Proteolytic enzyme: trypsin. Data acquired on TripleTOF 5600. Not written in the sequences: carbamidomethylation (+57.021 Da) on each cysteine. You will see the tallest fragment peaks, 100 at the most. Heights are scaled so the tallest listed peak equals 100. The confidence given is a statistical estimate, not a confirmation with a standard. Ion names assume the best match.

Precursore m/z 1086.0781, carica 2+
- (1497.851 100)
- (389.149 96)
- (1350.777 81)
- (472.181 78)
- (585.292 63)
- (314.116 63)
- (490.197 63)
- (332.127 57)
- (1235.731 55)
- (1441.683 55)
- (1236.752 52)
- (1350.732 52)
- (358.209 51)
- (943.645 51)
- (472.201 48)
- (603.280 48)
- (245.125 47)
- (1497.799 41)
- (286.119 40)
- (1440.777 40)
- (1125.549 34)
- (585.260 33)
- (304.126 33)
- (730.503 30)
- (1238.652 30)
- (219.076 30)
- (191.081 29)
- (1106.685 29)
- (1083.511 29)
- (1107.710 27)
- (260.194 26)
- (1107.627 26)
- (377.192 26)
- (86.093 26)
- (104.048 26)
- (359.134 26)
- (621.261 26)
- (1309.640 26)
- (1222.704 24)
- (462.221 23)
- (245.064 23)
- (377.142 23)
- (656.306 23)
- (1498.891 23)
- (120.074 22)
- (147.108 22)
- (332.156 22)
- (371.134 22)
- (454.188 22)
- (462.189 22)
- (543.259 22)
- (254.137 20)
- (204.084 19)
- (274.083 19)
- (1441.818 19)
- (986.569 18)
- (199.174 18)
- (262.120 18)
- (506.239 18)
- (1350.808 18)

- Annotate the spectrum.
  260.194 is y2, 314.116 is b3-H2O, 332.127 is b3, 358.209 is int(PFL), 371.134 is b4-H2O, 377.192 is int(YGR), 389.149 is b4, 472.181 is b5-H2O, 490.197 is b5, 506.239 is int(EYGR), 585.260 is b6-H2O, 603.280 is b6, 656.306 is b7-H2O, 1106.685 is y9, 1235.731 is y10, 1350.732 is y11, 1497.799 is y12

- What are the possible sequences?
  (+42.01)-ASMGTLAFDEYGRPFLIIK - 99%

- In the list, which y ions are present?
  y2, y9, y10, y11 and y12.

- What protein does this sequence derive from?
  T-complex protein 1 subunit epsilon (CCT5, P48643), residues 2 to 20.

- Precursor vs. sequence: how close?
  Compared with the calculated m/z (1086.0639), the error amounts to +13.1 ppm.